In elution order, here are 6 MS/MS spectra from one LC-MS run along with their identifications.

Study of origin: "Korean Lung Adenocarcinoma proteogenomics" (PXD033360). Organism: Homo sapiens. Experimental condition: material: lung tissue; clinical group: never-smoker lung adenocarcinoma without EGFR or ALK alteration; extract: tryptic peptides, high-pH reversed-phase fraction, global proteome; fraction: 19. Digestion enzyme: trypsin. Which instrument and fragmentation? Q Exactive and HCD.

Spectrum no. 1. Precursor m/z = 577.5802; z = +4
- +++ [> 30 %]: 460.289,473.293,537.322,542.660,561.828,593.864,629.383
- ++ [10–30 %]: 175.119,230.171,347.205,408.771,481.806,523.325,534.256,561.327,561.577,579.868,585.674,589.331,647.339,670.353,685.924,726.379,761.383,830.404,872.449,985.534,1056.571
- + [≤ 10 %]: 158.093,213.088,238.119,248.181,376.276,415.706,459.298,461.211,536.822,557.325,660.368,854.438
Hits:
#1 [TMT6plex]-K[TMT6plex]TQEQLALEM[Oxidation]AELTAR with an M+1 precursor	probable
Fragment annotation: 158.093 y1-NH3 | 175.119 y1 | 230.171 intact tag | 347.205 y3 | 408.771 b3++ | 460.289 y4 | 473.293 b4++ | 537.322 b5++ | 561.327 prec-CH4SO++++ | 561.577 prec-CH4SO++++ M+1 | 561.828 prec-CH4SO++++ M+2 | 589.331 y5 | 593.864 b6++ | 629.383 b7++ | 660.368 y6 | 685.924 b8++ | 872.449 y8-CH4SO | 985.534 y9-CH4SO | 1056.571 y10-CH4SO

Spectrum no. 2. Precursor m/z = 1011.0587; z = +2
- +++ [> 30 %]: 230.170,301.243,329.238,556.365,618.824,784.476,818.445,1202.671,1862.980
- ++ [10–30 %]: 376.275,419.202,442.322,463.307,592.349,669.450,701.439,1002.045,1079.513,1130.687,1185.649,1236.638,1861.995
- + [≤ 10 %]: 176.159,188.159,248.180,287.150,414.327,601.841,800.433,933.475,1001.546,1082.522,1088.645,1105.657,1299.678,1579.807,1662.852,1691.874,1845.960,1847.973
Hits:
#1 [TMT6plex]-VINIDFRDPEESK[TMT6plex] with an M+1 precursor	confident
Fragment annotation: 230.170 intact tag | 301.243 a1 | 329.238 b1 | 376.275 y1 | 414.327 a2 | 419.202 DFR internal | 442.322 b2 | 463.307 y2 | 556.365 b3 | 592.349 y3 | 601.841 b8++ | 618.824 y8++ | 669.450 b4 | 784.476 b5 | 800.433 y5-H2O | 818.445 y5 | 933.475 y6 | 1001.546 prec-H2O++ | 1002.045 prec-NH3++ | 1185.649 b8-NH3 | 1202.671 b8 | 1236.638 y8 | 1691.874 y12

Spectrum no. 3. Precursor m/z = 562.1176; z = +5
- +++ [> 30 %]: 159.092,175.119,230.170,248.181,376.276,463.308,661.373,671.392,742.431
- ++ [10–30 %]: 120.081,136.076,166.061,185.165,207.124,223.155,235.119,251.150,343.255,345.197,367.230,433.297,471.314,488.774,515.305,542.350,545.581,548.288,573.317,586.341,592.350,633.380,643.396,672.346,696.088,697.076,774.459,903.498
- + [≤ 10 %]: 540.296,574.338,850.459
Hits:
#1 [TMT6plex]-LQAEAPHIVVGTPGRVFDMLNRR with an M+1 precursor	probable
Fragment annotation: 120.081 F immonium | 175.119 y1 | 230.170 intact tag | 343.255 b1 | 345.197 y5++ | 471.314 b2 | 488.774 b7++ | 542.350 b3 | 586.341 b9-NH3++ | 643.396 a4 | 671.392 b4 | 672.346 PGRVFD internal | 742.431 b5 | 850.459 y15-NH3++

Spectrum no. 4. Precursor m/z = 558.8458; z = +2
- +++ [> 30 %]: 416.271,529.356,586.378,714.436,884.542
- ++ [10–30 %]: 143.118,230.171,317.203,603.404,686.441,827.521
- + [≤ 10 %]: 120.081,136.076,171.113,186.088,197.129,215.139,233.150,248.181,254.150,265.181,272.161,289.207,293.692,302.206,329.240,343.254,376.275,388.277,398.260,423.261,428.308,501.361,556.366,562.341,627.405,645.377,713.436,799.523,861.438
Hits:
#1 [TMT6plex]-SVLGQLGIT	confident
Fragment annotation: 143.118 LG-CO internal | 171.113 LG internal | 186.088 GQ internal | 215.139 y2-H2O | 230.171 intact tag | 233.150 y2 | 272.161 y3-H2O | 289.207 a1 | 317.203 b1 | 388.277 a2 | 398.260 b2-H2O | 416.271 b2 | 501.361 a3 | 529.356 b3 | 586.378 b4 | 686.441 a5 | 714.436 b5 | 799.523 a6 | 827.521 b6 | 884.542 b7

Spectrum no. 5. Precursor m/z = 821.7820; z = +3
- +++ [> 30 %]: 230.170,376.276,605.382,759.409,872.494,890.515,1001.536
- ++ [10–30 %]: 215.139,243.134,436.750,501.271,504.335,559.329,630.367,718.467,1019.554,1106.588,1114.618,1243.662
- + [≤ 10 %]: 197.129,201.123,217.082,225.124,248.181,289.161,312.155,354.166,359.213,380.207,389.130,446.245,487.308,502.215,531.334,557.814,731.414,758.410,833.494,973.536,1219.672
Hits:
#1 [TMT6plex]-ESLAELELELSEGDITQK[TMT6plex] with an M+1 precursor	confident
Fragment annotation: 197.129 IT-H2O internal | 201.123 SL internal | 215.139 IT internal | 217.082 SE internal | 225.124 EL-H2O internal | 230.170 intact tag | 243.134 EL internal | 359.213 b1 | 376.276 y1 | 389.130 SEGD internal | 446.245 b2 | 487.308 y2-NH3 | 504.335 y2 | 531.334 a3 | 559.329 b3 | 605.382 y3 | 630.367 b4 | 718.467 y4 | 731.414 a5 | 759.409 b5 | 833.494 y5 | 872.494 b6 | 890.515 y6 | 973.536 a7 | 1001.536 b7 | 1019.554 y7 | 1106.588 y8 | 1114.618 b8 | 1219.672 y9 | 1243.662 b9

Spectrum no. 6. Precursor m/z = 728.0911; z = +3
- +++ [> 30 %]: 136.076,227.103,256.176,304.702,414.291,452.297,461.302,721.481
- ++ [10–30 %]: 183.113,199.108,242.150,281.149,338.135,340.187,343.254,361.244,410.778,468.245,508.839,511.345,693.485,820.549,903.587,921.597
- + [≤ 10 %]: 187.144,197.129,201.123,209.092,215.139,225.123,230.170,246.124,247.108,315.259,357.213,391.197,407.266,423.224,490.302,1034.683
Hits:
#1 [TMT6plex]-LAPPLVTLLSAEPELQYV	probable
Fragment annotation: 136.076 Y immonium | 183.113 VT-H2O internal | 187.144 TL-CO internal | 197.129 TL-H2O internal | 199.108 EP-CO internal | 201.123 VT internal | 209.092 EP-H2O internal | 215.139 TL internal | 227.103 EP internal | 230.170 intact tag | 242.150 LQ internal | 281.149 y2 | 315.259 a1 | 340.187 PEL internal | 343.254 b1 | 391.197 y3-H2O | 407.266 PPLV internal | 414.291 b2 | 468.245 PELQ internal | 511.345 b3 | 693.485 a5 | 721.481 b5 | 820.549 b6 | 903.587 b7-H2O | 921.597 b7 | 1034.683 b8